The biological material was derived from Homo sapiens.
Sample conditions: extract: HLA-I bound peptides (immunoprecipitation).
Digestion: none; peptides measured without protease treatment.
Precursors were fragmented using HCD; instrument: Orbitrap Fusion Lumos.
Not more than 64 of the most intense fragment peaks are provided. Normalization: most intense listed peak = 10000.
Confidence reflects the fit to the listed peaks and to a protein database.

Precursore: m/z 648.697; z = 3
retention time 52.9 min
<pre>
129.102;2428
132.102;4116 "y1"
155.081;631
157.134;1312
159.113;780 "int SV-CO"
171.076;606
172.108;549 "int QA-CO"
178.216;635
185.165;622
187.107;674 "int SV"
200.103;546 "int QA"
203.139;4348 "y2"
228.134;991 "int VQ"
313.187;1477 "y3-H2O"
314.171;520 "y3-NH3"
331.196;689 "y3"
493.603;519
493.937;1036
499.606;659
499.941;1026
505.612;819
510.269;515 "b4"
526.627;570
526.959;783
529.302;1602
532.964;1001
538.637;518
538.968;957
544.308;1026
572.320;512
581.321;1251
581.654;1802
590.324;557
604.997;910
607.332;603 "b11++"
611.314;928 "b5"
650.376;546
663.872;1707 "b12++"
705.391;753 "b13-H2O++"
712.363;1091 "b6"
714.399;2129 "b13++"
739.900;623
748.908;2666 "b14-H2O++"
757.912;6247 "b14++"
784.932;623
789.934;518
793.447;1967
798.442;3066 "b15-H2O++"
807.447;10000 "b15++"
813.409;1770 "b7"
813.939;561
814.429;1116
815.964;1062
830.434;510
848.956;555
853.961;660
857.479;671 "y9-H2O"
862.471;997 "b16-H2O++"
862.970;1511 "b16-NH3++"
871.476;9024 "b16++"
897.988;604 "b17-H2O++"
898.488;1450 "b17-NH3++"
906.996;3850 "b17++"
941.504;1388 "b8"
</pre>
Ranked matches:
- (pyro)-QERITTTKKGSITSVQAI | secure
Modifications: cyclisation to pyroglutamate on the N-terminus; Calculated mass: 1943.0688 Da; Intensity explained: 68%; Bond coverage: 12 of 17; Protein: ATP synthase F(1) complex subunit beta, mitochondrial (ATP5F1B, P06576); Residues: 343-360; Taxon: Homo sapiens